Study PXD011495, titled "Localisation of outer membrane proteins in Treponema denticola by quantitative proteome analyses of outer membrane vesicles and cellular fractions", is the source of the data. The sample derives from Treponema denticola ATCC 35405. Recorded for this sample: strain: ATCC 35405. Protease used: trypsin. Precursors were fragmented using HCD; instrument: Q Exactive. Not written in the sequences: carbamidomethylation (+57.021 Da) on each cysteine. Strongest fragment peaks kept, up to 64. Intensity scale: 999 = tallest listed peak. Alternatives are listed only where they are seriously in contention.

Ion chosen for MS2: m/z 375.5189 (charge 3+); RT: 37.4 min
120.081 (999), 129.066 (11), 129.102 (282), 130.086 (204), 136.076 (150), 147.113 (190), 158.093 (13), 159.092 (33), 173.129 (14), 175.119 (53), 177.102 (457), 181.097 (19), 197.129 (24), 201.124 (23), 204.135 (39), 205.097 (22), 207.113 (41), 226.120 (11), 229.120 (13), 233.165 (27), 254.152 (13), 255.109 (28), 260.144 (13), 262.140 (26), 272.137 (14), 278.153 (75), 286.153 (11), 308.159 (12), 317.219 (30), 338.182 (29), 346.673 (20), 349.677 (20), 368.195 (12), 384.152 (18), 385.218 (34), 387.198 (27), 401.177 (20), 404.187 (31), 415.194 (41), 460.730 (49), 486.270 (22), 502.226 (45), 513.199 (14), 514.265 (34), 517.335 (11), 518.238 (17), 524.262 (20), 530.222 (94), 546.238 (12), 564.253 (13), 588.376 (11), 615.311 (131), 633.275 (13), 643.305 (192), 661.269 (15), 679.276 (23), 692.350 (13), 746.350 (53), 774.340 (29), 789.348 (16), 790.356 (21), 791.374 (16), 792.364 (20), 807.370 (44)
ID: GFIDREEMK
How sure: 0.99
Mods: none | Theoretical neutral mass: 1123.5332 Da | Precursor error: +1.5 ppm | Intensity explained: 67% | Backbone bonds with an ion: 5 of 8 | Source protein: Cytoplasmic filament protein A (cfpA, Q73PF7) | Protein's organism: Treponema denticola | Measured neutral mass: 1123.535 Da | Residues the ladder does not order: G1-F2, R5-E7
Peak identities: 147.113 y1; 278.153 y2; 346.673 y5++; 807.370 y6; 404.187 y6++; 460.730 y7++; 205.097 b2; 129.102 y1-H2O; 130.086 y1-NH3; 260.144 y2-H2O; 415.194 b4-H2O; 286.153 b5-H2O++; 177.102 a2; 201.124 internal ID-CO; 229.120 internal ID; 272.137 internal DR; 385.218 internal IDR; 401.177 internal DRE; 514.265 internal IDRE; 530.222 internal DREE; 546.238 internal REEM; 120.081 immonium F